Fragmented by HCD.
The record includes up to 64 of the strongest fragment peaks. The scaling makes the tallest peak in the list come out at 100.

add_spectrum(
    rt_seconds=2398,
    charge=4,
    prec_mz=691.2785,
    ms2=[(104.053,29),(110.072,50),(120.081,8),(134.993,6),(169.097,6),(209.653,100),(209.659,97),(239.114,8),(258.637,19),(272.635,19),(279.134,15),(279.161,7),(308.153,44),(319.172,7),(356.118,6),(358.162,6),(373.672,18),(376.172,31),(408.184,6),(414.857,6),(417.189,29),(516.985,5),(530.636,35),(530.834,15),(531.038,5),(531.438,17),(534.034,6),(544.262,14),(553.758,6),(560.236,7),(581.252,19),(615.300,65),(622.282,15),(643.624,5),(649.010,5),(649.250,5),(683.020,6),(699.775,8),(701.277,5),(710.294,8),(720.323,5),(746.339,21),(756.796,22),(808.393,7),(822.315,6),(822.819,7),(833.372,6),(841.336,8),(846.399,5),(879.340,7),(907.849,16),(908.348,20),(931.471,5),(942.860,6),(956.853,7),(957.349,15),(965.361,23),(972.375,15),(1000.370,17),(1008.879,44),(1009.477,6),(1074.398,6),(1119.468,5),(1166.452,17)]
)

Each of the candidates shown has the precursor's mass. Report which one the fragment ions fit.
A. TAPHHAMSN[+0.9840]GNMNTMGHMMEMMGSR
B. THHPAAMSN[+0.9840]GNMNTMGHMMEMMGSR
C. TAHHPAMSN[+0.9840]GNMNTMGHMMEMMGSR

Choice B (THHPAAMSN[+0.9840]GNMNTMGHMMEMMGSR).

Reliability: 95%
Assignments:
m/z 319.17: y3
m/z 581.25: y5
m/z 710.29: y6
m/z 841.34: y7
m/z 972.38: y8
m/z 1166.45: y10
m/z 649.25: y11++
m/z 699.78: y12++
m/z 756.80: y13++
m/z 822.32: y14++
m/z 879.34: y15++
m/z 907.85: y16++
m/z 965.36: y17++
m/z 1008.88: y18++
m/z 1074.40: y19++
m/z 239.11: b2
m/z 376.17: b3
m/z 544.26: b5
m/z 272.64: b5++
m/z 615.30: b6
m/z 308.15: b6++
m/z 746.34: b7
m/z 373.67: b7++
m/z 833.37: b8
m/z 417.19: b8++
m/z 1119.47: b11
m/z 560.24: b11++
m/z 956.85: y17-NH3++
m/z 1000.37: y18-NH3++
m/z 358.16: b3-H2O
m/z 408.18: b8-H2O++
m/z 169.10: int PA
m/z 104.05: immonium M
m/z 110.07: immonium H
m/z 822.82: y14++ 13C
m/z 908.35: y16++ 13C
m/z 957.35: y17-NH3++ 13C